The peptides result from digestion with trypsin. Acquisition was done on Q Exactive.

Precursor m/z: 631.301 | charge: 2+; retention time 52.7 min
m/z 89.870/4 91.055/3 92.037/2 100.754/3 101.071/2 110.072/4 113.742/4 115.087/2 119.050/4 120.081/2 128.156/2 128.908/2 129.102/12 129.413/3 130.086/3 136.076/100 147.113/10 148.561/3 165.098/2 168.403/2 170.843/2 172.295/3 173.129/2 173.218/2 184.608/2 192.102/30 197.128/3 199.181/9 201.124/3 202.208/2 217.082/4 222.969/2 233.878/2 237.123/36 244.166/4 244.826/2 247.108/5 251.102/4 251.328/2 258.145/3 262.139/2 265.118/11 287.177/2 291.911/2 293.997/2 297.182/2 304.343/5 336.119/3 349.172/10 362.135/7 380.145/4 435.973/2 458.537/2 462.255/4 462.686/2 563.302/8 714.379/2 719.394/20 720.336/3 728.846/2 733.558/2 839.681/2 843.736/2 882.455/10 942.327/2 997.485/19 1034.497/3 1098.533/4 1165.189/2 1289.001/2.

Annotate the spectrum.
[(129.102, "y1-H2O"), (130.086, "y1-NH3"), (136.076, "immonium Y"), (147.113, "y1"), (173.129, "internal-VT-CO"), (201.124, "internal-VT"), (217.082, "internal-TD"), (237.123, "a2"), (247.108, "b2-H2O"), (258.145, "internal-GVT"), (262.139, "y2"), (265.118, "b2"), (336.119, "internal-DYG"), (349.172, "y3"), (362.135, "b3-H2O"), (380.145, "b3"), (462.255, "y4"), (563.302, "y5"), (719.394, "y7"), (882.455, "y8"), (997.485, "y9"), (1098.533, "y10")]

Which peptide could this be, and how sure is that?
{"YTDYGVTLSDK": "99%"}